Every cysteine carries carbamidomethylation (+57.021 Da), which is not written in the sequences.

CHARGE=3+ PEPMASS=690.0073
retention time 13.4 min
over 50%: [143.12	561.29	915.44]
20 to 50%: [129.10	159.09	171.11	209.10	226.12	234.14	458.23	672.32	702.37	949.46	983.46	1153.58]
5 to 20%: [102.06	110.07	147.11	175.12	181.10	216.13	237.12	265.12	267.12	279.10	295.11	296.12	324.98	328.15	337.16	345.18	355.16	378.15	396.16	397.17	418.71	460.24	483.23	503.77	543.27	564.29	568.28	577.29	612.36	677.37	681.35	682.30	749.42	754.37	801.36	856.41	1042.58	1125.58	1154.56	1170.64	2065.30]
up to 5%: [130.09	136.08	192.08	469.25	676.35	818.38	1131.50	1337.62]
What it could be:
#1 AVWVRHTSSEPQEPTESK, probability 0.99
Formula: C89H138N26O31
Calculated mass: 2067.0021 Da
Error: -1.0 ppm
Share of listed intensity explained: 69%
From protein: Actin-like protein 7A (ACTL7A, Q9Y615)
Protein's organism: Homo sapiens
Residues whose order the peaks leave open: A1-V2, V4-R5, T7-S8, S9-E10, Q12-E13, P14-E16
Labelled peaks: 147.11 = y1 | 234.14 = y2 | 561.29 = y5 | 818.38 = y7 | 915.44 = y8 | 458.23 = y8^2 | 1131.50 = y10 | 856.41 = y15^2 | 949.46 = y16^2 | 171.11 = b2 | 612.36 = b5 | 749.42 = b6 | 469.25 = b8^2 | 1153.58 = b10 | 577.29 = b10^2 | 754.37 = b13^2 | 129.10 = y1-H2O | 130.09 = y1-NH3 | 216.13 = y2-H2O | 345.18 = y3-H2O | 543.27 = y5-H2O | 672.32 = y6-H2O | 337.16 = y6-NH3^2 | 801.36 = y7-NH3 | 460.24 = b8-H2O^2 | 503.77 = b9-H2O^2 | 568.28 = b10-H2O^2 | 681.35 = b12-NH3^2 | 143.12 = a2 | 1125.58 = a10 | 226.12 = internal-PQ | 328.15 = internal-EPT | 355.16 = internal-EPQ | 682.30 = internal-PQEPTE | 102.06 = immonium E | 110.07 = immonium H | 159.09 = immonium W

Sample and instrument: The sample originates from Homo sapiens. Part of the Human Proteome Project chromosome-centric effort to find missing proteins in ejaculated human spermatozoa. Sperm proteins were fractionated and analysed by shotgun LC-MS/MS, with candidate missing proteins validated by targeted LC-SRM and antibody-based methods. Protease used: trypsin. The experiment used HCD for fragmentation.